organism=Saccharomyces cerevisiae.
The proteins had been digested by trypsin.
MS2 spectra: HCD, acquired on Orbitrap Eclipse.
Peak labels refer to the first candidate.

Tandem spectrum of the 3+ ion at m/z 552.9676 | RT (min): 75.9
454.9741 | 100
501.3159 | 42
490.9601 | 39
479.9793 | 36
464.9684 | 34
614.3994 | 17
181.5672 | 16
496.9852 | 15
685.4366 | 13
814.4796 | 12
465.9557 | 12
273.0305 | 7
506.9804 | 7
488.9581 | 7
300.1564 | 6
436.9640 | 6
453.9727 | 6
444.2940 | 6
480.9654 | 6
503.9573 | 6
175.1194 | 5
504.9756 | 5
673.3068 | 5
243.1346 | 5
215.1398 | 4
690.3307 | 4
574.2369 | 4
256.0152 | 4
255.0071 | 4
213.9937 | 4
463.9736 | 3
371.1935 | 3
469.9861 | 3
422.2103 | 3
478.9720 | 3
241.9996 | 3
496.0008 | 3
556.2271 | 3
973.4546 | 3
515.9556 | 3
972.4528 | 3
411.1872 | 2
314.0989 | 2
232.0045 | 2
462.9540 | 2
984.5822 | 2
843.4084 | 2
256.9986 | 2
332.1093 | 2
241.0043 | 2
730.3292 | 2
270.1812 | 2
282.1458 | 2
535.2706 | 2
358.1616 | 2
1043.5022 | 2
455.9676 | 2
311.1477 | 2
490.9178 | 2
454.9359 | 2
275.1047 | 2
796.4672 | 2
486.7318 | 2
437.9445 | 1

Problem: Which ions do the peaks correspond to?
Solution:
y1: 175.1194
y4: 444.2940
y5: 501.3159
y6: 614.3994
y7: 685.4366
y8: 814.4796
y9: 984.5822
b2: 243.1346
b3: 358.1616
b5: 574.2369
b6: 673.3068
b7: 843.4084
b7(2+): 422.2103
b8: 972.4528
b8(2+): 486.7318
y8-H2O: 796.4672
b5-H2O: 556.2271
a2: 215.1398
internal-GLV: 270.1812
internal-EDS-H2O: 314.0989
internal-EDS: 332.1093
internal-K[Acetyl]EA: 371.1935
b8 iso1: 973.4546

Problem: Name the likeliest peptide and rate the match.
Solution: LEDSEVK[Acetyl]EALGGLVR
ID confidence: secure

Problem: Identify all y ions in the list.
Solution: y1, y4, y5, y6, y7, y8 and y9.

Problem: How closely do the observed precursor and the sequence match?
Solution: Theoretical m/z 552.9649; mass error +4.8 ppm.